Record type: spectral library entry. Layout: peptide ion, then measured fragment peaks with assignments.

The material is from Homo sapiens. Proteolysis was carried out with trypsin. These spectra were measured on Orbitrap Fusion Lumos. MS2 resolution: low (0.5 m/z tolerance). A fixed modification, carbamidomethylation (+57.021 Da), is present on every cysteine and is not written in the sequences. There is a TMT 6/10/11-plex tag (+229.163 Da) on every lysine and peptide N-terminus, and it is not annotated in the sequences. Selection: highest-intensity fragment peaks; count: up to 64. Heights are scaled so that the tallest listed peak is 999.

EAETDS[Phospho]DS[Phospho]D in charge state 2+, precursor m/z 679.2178
203.05 : 10 y2-H3PO4
301.04 : 19 y2
318.06 : 13
359.33 : 16 b1
387.16 : 25
430.28 : 35 b2
480.36 : 22
485.13 : 27 y4-H3PO4
502.44 : 29
514.81 : 58
559.37 : 156 b3
563.73 : 106
572.32 : 138
581.27 : 999
581.89 : 59
582.79 : 46
600.16 : 54 y5-H3PO4
621.31 : 271
646.78 : 105
660.44 : 118 b4
661.33 : 44 b4 13C
670.28 : 145 precursor-H2O 2+
697.98 : 19
701.23 : 47 y6-H3PO4
775.44 : 82 b5
799.25 : 45 y6
844.41 : 18 b6-H3PO4
928.10 : 12
959.43 : 17 b7-H3PO4
1057.51 : 39 b7
Reliability: firm